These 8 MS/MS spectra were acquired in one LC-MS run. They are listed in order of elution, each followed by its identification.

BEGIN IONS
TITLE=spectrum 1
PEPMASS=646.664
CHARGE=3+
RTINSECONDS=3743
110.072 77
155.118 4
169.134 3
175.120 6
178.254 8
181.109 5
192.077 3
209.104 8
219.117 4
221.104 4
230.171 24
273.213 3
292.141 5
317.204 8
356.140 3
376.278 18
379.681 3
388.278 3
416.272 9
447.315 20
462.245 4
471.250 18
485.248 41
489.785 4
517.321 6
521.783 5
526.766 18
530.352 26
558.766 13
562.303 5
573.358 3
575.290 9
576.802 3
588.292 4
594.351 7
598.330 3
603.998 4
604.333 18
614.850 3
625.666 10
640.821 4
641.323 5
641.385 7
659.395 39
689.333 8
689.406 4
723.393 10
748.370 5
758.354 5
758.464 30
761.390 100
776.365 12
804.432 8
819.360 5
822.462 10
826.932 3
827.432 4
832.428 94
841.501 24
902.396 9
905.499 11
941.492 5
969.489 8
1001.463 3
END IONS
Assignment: (+229.16)-SVTEDAHM(+15.99)VEM(+15.99)AK(+229.16)
P(correct): 0.99
PTMs: a TMT 6/10/11-plex tag on the N-terminus, oxidation on M8, oxidation on M11 and a TMT 6/10/11-plex tag on K13 | Calculated mass: 1936.9640 Da
Assignments:
imm(H) 110.072
internal AH-CO 181.109
internal AH 209.104
tag ion 230.171
b1 317.204
internal AHM(+15.99) 356.140
y1 376.278
a2 388.278
b2 416.272
y2 447.315
b7++ 485.248
b3 517.321
y3-CH4SO 530.352
b8++ 558.766
y3 594.351
y4-CH4SO 659.395
y4 723.393
y5-CH4SO 758.464
b5 761.390
a6 804.432
y5 822.462
b6 832.428
y6-CH4SO 905.499
a7 941.492
b7 969.489

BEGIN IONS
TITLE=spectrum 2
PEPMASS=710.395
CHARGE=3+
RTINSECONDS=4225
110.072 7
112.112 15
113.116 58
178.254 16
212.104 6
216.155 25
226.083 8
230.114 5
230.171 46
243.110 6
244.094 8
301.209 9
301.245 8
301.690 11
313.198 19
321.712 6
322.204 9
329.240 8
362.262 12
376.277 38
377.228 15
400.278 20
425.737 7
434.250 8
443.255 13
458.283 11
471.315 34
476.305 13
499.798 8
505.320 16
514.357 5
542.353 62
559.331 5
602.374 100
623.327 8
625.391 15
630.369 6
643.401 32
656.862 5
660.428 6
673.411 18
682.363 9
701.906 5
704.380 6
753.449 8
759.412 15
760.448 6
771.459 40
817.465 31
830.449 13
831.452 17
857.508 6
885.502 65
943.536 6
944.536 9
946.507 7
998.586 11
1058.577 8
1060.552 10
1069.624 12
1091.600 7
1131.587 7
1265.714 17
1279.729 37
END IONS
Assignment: (+229.16)-AVAATQNIANEGSAPEK(+229.16)
P(correct): 0.99
PTMs: a TMT 6/10/11-plex tag on the N-terminus and a TMT 6/10/11-plex tag on K17 | Calculated mass: 2128.1530 Da
Assignments:
internal TQ-H2O 212.104
internal NE-H2O 226.083
internal TQ 230.114
tag ion 230.171
internal QN 243.110
internal NE 244.094
b1 301.209
y3++ 301.690
y1 376.277
b2 400.278
b3 471.315
y2 505.320
a4 514.357
b4 542.353
y3 602.374
b5-H2O 625.391
b5 643.401
y4 673.411
b6-H2O 753.449
y5 760.448
b6 771.459
y6 817.465
a7 857.508
b7 885.502
y7 946.507
b8 998.586
y8 1060.552
b9 1069.624
y9 1131.587

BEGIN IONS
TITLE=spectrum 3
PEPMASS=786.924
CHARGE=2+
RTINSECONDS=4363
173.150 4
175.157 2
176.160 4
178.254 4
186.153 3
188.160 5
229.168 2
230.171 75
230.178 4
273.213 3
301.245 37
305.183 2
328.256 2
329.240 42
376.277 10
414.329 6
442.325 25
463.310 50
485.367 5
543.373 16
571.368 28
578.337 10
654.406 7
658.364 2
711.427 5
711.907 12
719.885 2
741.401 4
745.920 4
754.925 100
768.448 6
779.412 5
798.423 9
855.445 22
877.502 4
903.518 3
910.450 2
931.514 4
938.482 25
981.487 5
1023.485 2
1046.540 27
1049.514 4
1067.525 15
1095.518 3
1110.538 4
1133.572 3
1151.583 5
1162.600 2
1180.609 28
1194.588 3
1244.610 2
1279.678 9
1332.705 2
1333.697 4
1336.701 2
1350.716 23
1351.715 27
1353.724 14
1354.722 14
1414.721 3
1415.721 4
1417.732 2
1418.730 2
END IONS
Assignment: (+229.16)-VLEM(+15.99)GGYDSK(+229.16)
P(correct): 0.99
PTMs: a TMT 6/10/11-plex tag on the N-terminus, oxidation on M4 and a TMT 6/10/11-plex tag on K10 | Calculated mass: 1571.8271 Da
Assignments:
tag ion 230.171
a1 301.245
b1 329.240
y1 376.277
a2 414.329
b2 442.325
y2 463.310
a3 543.373
b3 571.368
y3 578.337
b4-CH4SO 654.406
b5-CH4SO 711.427
y4 741.401
precursor-CH4SO++ 754.925
b6-CH4SO 768.448
y5 798.423
y6 855.445
b7-CH4SO 931.514
y7-CH4SO 938.482
b8-CH4SO 1046.540
y8-CH4SO 1067.525
b8 1110.538
b9-CH4SO 1133.572
y9-CH4SO 1180.609
y9 1244.610

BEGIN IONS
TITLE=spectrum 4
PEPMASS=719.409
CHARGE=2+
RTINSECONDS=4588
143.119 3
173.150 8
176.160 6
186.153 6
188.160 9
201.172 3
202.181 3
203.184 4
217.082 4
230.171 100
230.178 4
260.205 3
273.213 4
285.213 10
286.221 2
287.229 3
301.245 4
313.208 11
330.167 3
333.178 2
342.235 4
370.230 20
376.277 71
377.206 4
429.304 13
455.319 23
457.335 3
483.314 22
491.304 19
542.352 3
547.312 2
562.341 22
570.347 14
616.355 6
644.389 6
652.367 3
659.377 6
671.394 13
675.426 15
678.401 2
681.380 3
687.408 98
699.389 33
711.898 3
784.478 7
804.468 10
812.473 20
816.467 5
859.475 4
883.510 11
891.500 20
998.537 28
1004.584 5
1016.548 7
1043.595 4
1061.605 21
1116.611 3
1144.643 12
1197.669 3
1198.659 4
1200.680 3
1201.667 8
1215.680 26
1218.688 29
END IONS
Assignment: (+229.16)-M(+15.99)GISELADK(+229.16)
P(correct): 0.99
PTMs: a TMT 6/10/11-plex tag on the N-terminus, oxidation on M1 and a TMT 6/10/11-plex tag on K9 | Calculated mass: 1436.7951 Da
Assignments:
tag ion 230.171
internal ISE 330.167
b2-CH4SO 370.230
y1 376.277
b1 377.206
b3-CH4SO 483.314
y2 491.304
b3 547.312
y3 562.341
b4-CH4SO 570.347
y4 675.426
precursor-CH4SO++ 687.408
b5-CH4SO 699.389
y5 804.468
b6-CH4SO 812.473
b7-CH4SO 883.510
y6 891.500
b8-CH4SO 998.537
y7 1004.584
y8-H2O 1043.595
y8 1061.605

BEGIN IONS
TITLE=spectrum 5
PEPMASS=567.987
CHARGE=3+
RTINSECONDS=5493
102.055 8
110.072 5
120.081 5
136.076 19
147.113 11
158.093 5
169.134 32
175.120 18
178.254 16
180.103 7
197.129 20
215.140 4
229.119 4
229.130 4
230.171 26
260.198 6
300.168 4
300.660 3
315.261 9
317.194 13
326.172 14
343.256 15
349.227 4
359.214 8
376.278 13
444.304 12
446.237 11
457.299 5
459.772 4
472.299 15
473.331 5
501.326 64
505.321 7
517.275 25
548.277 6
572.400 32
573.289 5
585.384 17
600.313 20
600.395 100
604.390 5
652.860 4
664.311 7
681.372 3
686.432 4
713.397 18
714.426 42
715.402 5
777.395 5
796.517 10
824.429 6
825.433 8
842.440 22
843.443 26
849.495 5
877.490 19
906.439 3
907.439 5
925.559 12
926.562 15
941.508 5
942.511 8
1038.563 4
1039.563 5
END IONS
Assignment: (+229.16)-ITGVPVELM(+15.99)AEAAR
P(correct): 0.99
PTMs: a TMT 6/10/11-plex tag on the N-terminus and oxidation on M9 | Calculated mass: 1700.9334 Da
Assignments:
imm(E) 102.055
y1-NH3 158.093
y1 175.120
y2-NH3 229.130
tag ion 230.171
y3-NH3 300.168
a1 315.261
y3 317.194
internal PVE 326.172
b1 343.256
b2 444.304
y4 446.237
a3 473.331
b3 501.326
y5 517.275
a4 572.400
y6-CH4SO 600.313
b4 600.395
y6 664.311
y7-CH4SO 713.397
y7 777.395
b6 796.517
y8-CH4SO 842.440
y8 906.439
b7 925.559
y9-CH4SO 941.508
y10-CH4SO 1038.563

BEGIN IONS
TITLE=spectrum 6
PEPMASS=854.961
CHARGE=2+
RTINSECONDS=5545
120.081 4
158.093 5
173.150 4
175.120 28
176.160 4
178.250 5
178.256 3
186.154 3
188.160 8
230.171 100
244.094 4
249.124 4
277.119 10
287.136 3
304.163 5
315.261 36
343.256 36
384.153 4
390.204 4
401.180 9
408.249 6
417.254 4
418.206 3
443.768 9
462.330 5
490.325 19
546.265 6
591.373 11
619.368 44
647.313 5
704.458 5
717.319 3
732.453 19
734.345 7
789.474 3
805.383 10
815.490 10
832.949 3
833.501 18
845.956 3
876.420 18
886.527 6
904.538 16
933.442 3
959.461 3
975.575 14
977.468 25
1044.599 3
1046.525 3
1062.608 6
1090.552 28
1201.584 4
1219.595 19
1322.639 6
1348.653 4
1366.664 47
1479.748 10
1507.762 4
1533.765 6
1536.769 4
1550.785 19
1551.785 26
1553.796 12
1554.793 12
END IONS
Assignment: (+229.16)-IFELTAASTGANER
P(correct): 0.99
PTMs: a TMT 6/10/11-plex tag on the N-terminus | Calculated mass: 1707.8995 Da
Assignments:
imm(F) 120.081
y1-NH3 158.093
y1 175.120
tag ion 230.171
internal NE 244.094
internal FE-CO 249.124
internal FE 277.119
y2-NH3 287.136
y2 304.163
a1 315.261
b1 343.256
internal FEL 390.204
y3-NH3 401.180
y3 418.206
a2 462.330
b2 490.325
y5 546.265
a3 591.373
b3 619.368
y6 647.313
a4 704.458
y7-NH3 717.319
b4 732.453
y7 734.345
y8 805.383
b5-H2O 815.490
b5 833.501
precursor-H2O++ 845.956
y9 876.420
b6-H2O 886.527
b6 904.538
y10-H2O 959.461
b7 975.575
y10 977.468
b8-H2O 1044.599
b8 1062.608
y11 1090.552
y12-H2O 1201.584
y12 1219.595
y13-H2O 1348.653
y13 1366.664

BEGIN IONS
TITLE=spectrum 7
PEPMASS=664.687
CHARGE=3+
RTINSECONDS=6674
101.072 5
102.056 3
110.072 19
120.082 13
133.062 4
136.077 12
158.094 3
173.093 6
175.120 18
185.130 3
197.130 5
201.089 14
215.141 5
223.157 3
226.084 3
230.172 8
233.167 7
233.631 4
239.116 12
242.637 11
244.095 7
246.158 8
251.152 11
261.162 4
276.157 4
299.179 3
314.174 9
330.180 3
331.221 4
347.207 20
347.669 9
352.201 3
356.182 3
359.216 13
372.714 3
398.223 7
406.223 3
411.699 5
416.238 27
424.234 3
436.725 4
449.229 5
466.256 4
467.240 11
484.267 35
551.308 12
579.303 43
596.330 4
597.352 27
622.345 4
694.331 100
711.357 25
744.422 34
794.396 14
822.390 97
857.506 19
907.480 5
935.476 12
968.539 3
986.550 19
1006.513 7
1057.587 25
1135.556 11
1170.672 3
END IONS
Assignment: (+229.16)-EGYDQIAELFLHTAR
P(correct): 0.99
PTMs: a TMT 6/10/11-plex tag on the N-terminus | Calculated mass: 1991.0315 Da
Assignments:
imm(Q) 101.072
imm(E) 102.056
imm(H) 110.072
imm(F) 120.082
imm(Y) 136.077
y1-NH3 158.094
internal TA 173.093
y1 175.120
internal IA 185.130
internal AE 201.089
internal LH-CO 223.157
tag ion 230.172
internal LF-CO 233.167
y4-H2O++ 233.631
internal HT 239.116
y4++ 242.637
internal DQ 244.095
y2 246.158
internal LH 251.152
internal LF 261.162
y5++ 299.179
internal IAE 314.174
y3-NH3 330.180
a1 331.221
y3 347.207
internal LHT 352.201
b1 359.216
y6++ 372.714
b2-H2O 398.223
b2 416.238
y4-H2O 466.256
y4-NH3 467.240
y4 484.267
a3 551.308
b3 579.303
y5 597.352
b4 694.331
y6 744.422
a5 794.396
b5 822.390
y7 857.506
a6 907.480
b6 935.476
y8-H2O 968.539
y8 986.550
b7 1006.513
y9 1057.587
b8 1135.556
y10 1170.672

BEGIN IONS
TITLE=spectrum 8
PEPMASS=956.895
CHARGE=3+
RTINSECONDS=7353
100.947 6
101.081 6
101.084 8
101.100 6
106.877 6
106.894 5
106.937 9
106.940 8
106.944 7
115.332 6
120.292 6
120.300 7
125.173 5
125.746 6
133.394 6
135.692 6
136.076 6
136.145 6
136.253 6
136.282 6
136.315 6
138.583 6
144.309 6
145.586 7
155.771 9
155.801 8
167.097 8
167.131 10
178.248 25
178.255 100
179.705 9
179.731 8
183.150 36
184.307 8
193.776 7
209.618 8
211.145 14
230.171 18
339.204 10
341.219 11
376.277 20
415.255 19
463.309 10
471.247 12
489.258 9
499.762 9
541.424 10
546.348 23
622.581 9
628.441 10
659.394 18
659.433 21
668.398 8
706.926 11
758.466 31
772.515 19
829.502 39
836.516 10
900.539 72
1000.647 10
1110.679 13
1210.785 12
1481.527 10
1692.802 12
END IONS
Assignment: (+229.16)-LTSQVAAPIIAEGDPIGAVILM(+15.99)SK(+229.16)
P(correct): 0.90
PTMs: a TMT 6/10/11-plex tag on the N-terminus, oxidation on M22 and a TMT 6/10/11-plex tag on K24 | Calculated mass: 2867.6448 Da
Assignments:
tag ion 230.171
internal VAAP 339.204
internal IGAV 341.219
y1 376.277
y2 463.309
y3-CH4SO 546.348
b4 659.394
y4-CH4SO 659.433
b5 758.466
y5-CH4SO 772.515
b6 829.502
y5 836.516
b7 900.539
b9 1110.679

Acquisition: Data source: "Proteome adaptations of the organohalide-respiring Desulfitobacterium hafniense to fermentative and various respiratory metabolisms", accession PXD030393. Sampled organism(s): Desulfitobacterium hafniense DCB-2. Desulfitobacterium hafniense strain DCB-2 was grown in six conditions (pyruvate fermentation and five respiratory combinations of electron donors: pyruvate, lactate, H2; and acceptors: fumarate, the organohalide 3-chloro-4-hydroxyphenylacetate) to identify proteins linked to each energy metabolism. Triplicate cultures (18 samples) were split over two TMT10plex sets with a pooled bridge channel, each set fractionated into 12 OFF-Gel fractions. Conditions of this sample: strain: DCB-2; material: cells; extract: OFF-Gel peptide fraction; fraction: 02. The proteins underwent trypsin digestion. Spectra from Orbitrap Fusion Lumos, fragmentation method HCD.